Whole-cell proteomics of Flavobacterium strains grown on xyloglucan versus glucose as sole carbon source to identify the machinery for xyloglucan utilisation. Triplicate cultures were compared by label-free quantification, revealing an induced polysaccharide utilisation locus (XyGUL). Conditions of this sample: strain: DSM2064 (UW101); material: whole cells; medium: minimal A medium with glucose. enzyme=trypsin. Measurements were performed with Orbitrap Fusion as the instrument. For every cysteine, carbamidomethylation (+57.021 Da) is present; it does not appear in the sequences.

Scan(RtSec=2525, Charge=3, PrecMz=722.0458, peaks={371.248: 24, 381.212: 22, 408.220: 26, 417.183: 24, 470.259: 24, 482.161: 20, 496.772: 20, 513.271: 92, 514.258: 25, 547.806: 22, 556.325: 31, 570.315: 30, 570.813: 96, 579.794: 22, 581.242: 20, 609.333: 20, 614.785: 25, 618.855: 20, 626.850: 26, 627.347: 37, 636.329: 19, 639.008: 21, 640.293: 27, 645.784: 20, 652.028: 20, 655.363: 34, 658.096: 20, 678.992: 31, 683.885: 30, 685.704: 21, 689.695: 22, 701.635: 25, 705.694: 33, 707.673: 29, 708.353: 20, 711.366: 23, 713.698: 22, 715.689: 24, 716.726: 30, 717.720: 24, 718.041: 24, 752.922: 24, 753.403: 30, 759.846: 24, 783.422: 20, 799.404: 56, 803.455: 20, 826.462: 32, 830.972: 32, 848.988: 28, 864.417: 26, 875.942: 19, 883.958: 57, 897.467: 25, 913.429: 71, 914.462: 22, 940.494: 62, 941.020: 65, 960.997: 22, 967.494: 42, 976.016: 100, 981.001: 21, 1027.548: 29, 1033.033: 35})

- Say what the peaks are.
  408.22: y3 +NFK; 636.33: y5 +VE; 799.40: y6 +Y; 913.43: y7 +N; 570.32: y9(2+) +IL; 883.96: y14(2+); 940.49: y15(2+) +I; 976.02: y16(2+) +A; 1033.03: y17(2+) +N; 513.27: b9(2+); 967.49: y16-17(2+); 381.21: b4-17; 514.26: LERD internal

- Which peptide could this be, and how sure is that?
  1. VNAILERDNILNYVENFK (very strong)